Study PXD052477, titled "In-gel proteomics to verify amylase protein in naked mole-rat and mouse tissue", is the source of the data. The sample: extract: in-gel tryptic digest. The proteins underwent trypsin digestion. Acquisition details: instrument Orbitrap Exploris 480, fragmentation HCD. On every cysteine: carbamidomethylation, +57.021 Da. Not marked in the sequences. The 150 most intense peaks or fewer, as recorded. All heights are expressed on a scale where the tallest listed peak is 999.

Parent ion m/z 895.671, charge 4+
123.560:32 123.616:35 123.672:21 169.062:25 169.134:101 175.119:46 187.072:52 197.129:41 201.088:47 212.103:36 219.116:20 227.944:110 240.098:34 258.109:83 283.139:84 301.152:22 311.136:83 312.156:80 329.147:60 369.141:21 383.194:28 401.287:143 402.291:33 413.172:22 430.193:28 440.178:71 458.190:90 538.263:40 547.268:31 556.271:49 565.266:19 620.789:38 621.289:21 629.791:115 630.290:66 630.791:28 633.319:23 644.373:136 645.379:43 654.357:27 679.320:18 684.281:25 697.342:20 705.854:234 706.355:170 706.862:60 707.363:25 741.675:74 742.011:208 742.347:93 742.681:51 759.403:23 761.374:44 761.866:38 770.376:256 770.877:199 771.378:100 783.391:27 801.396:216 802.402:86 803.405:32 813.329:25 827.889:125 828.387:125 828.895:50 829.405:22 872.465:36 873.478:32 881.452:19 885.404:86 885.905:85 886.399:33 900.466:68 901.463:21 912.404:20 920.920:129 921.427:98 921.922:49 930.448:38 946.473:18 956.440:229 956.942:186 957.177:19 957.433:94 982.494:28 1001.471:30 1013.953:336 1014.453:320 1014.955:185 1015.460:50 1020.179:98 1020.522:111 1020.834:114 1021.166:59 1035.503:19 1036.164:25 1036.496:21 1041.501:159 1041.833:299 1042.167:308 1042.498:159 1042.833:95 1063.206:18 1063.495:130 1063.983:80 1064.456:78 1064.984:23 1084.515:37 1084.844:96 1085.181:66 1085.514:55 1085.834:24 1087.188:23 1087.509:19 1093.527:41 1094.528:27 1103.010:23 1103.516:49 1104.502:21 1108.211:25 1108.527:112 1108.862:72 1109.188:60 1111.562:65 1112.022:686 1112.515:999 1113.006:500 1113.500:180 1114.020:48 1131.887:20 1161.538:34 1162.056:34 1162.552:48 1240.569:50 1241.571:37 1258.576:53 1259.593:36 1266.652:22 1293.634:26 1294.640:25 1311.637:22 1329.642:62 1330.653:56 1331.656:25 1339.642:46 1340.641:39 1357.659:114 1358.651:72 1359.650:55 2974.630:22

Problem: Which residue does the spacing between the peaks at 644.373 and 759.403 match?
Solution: The two peaks differ by 115.030; this matches aspartate (D), residue mass 115.027.

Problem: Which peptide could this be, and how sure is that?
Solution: EGAAEPARVTEM(ox)VPVDAADDEPGPERDDAGDLLR (99%)

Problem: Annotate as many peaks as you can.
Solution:
y21(2+) iso1	1112.515
y21(2+)	1112.022
y19(2+)	1013.953
y19(2+) iso1	1014.453
y29(3+) iso2	1042.167
y29(3+) iso1	1041.833
y14(2+)	770.376
y13(2+)	705.854
y18(2+)	956.440
y14(2+) iso1	770.877
y18(2+) iso1	956.942
y19(2+) iso2	1014.955
y13(2+) iso1	706.355
y29(3+)	1041.501
y29(3+) iso3	1042.498
y3	401.287
y6	644.373
y20(2+)	1063.495
y17(2+)	920.920
y15(2+) iso1	828.387
y15(2+)	827.889
b12(2+)	629.791
b13	1357.659
int(VP-28)	169.134
y14(2+) iso2	771.378
y17(2+) iso1	921.427
y30(3+) iso1	1084.844
b5	458.190
y16(2+)	885.404
y16(2+) iso1	885.905
b3	258.109
b4-18	311.136
int(PVD)	312.156
y21(3+)	741.675
b13 iso1	1358.651
b5-18	440.178
y30(3+) iso2	1085.181
b12(2+) iso1	630.290
a13	1329.642
b4	329.147
y13(2+) iso2	706.862
a13 iso1	1330.653
y30(3+) iso3	1085.514
b13 iso2	1359.650
b12	1258.576
b2	187.072
y15(2+) iso2	828.895
y19(2+) iso3	1015.460
b12-18	1240.569
b11(2+)	556.271
y17(2+) iso2	921.922
y21-17(2+)	1103.516
int(AE)	201.088
b13-18	1339.642
y1	175.119
y14-18(2+)	761.374
y6 iso1	645.379
int(VP)	197.129
b11-18	1093.527
b13-18 iso1	1340.641
b12-18(2+)	620.789
b12-18 iso1	1241.571
y30(3+)	1084.515
y22(2+)	1161.538
b3-18	240.098
y3 iso1	402.291
y16(2+) iso2	886.399
b11-18(2+)	547.268
b10	982.494
a5	430.193
b12(2+) iso2	630.791
int(PVDA)	383.194
b11-18 iso1	1094.528
int(PARVTE)	654.357
y13(2+) iso3	707.363
b2-18	169.062
a13 iso2	1331.656
y7	759.403
y21-18(2+)	1103.010
a4	301.152
b12-18(2+) iso1	621.289
y17-17(2+)	912.404
y13-17(2+)	697.342
b9	881.452
b13(2+)	679.320

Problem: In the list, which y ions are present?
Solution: y1, y3, y6, y7, y13, y14, y15, y16, y17, y18, y19, y20, y21, y22, y29 and y30.

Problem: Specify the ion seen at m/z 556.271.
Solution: m/z 556.271, ion b11(2+), the first 11 residues (EGAAEPARVTE), charge 2+.

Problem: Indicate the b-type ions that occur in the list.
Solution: b2, b3, b4, b5, b9, b10, b11, b12 and b13.

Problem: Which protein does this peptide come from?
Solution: Polymerase I and transcript release factor (Cavin1, A0AAX6PT09, Heterocephalus glaber), residues 331 to 364; the same sequence is also encoded elsewhere (other genes: 1).